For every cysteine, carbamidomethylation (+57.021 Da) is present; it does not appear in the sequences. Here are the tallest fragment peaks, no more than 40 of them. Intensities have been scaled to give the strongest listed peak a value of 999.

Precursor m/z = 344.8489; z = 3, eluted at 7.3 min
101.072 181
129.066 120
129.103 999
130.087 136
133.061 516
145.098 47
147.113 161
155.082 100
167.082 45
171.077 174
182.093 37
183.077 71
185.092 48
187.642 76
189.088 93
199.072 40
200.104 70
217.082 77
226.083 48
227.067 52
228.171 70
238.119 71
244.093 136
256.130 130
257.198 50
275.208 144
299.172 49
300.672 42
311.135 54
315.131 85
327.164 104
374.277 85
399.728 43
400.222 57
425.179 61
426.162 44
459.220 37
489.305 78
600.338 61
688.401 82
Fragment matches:
immonium Q 101.072
y(1)-H2O 129.103
y(1)-NH3 130.087
y(1) 147.113
y(3)++ 187.642
a(2) 189.088
b(2)-H2O 199.072
b(2) 217.082
y(2)-H2O 257.198
y(2) 275.208
y(5)-NH3++ 300.672
int. DQA 315.131
y(3) 374.277
y(7)-H2O++ 399.728
y(7)-NH3++ 400.222
y(4) 489.305
y(5)-NH3 600.338
y(6) 688.401
Match: TDQAQDVKK, probability 0.99
Modifications: none | Calculated mass: 1031.5247 Da | Precursor mass error: +0.1 ppm | Explained intensity: 54% | Backbone bonds with an ion: 6 of 8 | Protein: Signal recognition particle 9 kDa protein (SRP9, P49458) | Species: Homo sapiens | Measured neutral mass: 1031.525 Da | Stretches of unproven order: T1-D2, A4-Q5

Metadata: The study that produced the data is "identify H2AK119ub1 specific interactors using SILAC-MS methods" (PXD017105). The biological material was derived from Homo sapiens. The sample: strain: HEK293T; material: nuclear extract pull-down; extract: mononucleosome pull-down, in-gel digest; bait: H2AK119ub1 mononucleosome and unmodified H2A mononucleosome mixed. The digesting enzyme was trypsin. Setup: Q Exactive, HCD.